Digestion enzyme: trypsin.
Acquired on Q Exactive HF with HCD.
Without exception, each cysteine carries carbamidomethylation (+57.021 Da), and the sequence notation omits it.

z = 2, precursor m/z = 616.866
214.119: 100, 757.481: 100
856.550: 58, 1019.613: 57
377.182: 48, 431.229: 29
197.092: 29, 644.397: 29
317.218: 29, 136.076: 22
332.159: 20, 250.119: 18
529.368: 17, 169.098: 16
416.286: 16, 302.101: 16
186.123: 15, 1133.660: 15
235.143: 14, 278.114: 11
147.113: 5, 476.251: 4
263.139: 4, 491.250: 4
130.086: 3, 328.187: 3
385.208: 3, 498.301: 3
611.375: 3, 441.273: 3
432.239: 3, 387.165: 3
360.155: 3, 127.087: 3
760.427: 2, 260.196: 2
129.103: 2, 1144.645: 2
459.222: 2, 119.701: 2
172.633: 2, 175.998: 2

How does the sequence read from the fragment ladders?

The precursor appears at m/z 616.866 with charge 2+; its neutral mass is 1231.717 Da.

y series (read from the C-terminus; start 19.018, water plus a proton):
y1 147.113: +128.095 = K
y2 260.196: +113.083 = L/I
y3 317.218: +57.022 = G
y4 416.286: +99.068 = V
y5 529.368: +113.082 = L/I
y6 644.397: +115.029 = D
y7 757.481: +113.084 = L/I
y8 856.550: +99.069 = V
y9 1019.613: +163.063 = Y
y10 1133.660: +114.047 = N
From the last y ion up to MH+: 99.06 = V

b ladder, starting at 1.007 for a proton, read from the N-terminus:
b2 214.119: +213.112 = possibly G + R, or N + V
b3 377.182: +163.063 = Y
b4 476.251: +99.069 = V

Matched peptide: VNYVLDLVGLK. Calculated mass: 1231.718 Da. Caveat: nothing in these steps tells L from I.

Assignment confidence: 99%
Labelled peaks: 147.113 [y1+] | 260.196 [y2+] | 317.218 [y3+] | 416.286 [y4+] | 529.368 [y5+] | 644.397 [y6+] | 757.481 [y7+] | 856.550 [y8+] | 1019.613 [y9+] | 1133.660 [y10+] | 214.119 [b2+] | 377.182 [b3+] | 476.251 [b4+] | 129.103 [y1-H2O+] | 130.086 [y1-NH3+] | 197.092 [b2-NH3+] | 360.155 [b3-NH3+] | 459.222 [b4-NH3+] | 186.123 [a2+] | 235.143 [YV-CO internal] | 250.119 [NY-CO internal] | 263.139 [YV internal] | 278.114 [NY internal] | 328.187 [VLD internal] | 385.208 [DLVG internal] | 441.273 [VLDL internal] | 491.250 [YVLD internal] | 136.076 [immonium Y]